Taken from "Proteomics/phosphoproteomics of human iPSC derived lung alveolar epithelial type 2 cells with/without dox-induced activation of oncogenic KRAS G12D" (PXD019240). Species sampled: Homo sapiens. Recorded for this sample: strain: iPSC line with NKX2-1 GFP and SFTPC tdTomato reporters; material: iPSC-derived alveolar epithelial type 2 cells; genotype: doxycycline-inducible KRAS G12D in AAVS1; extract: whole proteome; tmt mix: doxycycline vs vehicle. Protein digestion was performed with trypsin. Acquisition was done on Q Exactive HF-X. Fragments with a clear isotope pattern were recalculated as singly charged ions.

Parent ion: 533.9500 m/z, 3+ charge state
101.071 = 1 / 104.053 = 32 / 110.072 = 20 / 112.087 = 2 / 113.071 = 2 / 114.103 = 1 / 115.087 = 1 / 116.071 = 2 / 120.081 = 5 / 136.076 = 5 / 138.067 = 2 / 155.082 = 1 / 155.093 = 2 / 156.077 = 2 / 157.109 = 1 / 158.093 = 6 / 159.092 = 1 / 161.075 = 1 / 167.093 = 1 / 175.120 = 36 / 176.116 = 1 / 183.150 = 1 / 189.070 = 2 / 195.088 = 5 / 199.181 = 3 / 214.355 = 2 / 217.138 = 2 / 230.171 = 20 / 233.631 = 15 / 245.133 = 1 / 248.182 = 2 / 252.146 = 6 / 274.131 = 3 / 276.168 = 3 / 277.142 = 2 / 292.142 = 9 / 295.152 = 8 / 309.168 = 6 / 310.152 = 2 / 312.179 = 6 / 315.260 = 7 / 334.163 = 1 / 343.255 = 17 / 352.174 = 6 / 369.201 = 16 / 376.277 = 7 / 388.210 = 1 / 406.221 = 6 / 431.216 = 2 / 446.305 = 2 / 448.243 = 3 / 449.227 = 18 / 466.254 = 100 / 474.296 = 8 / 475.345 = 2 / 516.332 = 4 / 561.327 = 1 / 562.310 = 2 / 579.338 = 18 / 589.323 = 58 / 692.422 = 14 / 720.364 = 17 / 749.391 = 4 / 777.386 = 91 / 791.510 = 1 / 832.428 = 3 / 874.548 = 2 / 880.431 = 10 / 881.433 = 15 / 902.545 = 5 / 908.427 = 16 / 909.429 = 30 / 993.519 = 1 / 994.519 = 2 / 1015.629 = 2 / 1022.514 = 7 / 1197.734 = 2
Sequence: [TMT6plex]-LMDMGMLLPGHR, firm
PTMs: a TMT 6/10/11-plex tag on the N-terminus
Elemental formula: C66[13C]4H119N18[15N]O17S3
Share of listed intensity explained: 79%
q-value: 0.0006
Source protein: Arf-GAP with Rho-GAP domain, ANK repeat and PH domain-containing protein 1 (ARAP1, Q96P48)
Taxon: Homo sapiens
Precursor neutral mass: 1598.828 Da
Ion assignments:
* 466.25 = y4
* 777.39 = b5
* 589.32 = b3
* 175.12 = y1
* 104.05 = imm M
* 230.17 = cleaved tag
* 110.07 = imm H
* 579.34 = y5
* 449.23 = y4-NH3
* 343.26 = b1
* 720.36 = b4
* 369.20 = y3
* 908.43 = b6
* 233.63 = y4^2+
* 692.42 = y6
* 880.43 = a6
* 292.14 = int. PGH
* 474.30 = b2
* 295.15 = y2-NH3
* 315.26 = a1
* 158.09 = y1-NH3
* 352.17 = y3-NH3
* 312.18 = y2
* 195.09 = int. GH
* 749.39 = a5
* 448.24 = y4-H2O
* 217.14 = int. ML-CO
* 562.31 = y5-NH3
* 189.07 = int. MG
* 112.09 = imm R-NH3
* 446.31 = a2
* 167.09 = int. GH-CO
* 155.08 = int. PG
* 157.11 = y1-H2O
* 245.13 = int. ML
* 561.33 = a3
* 161.08 = int. MG-CO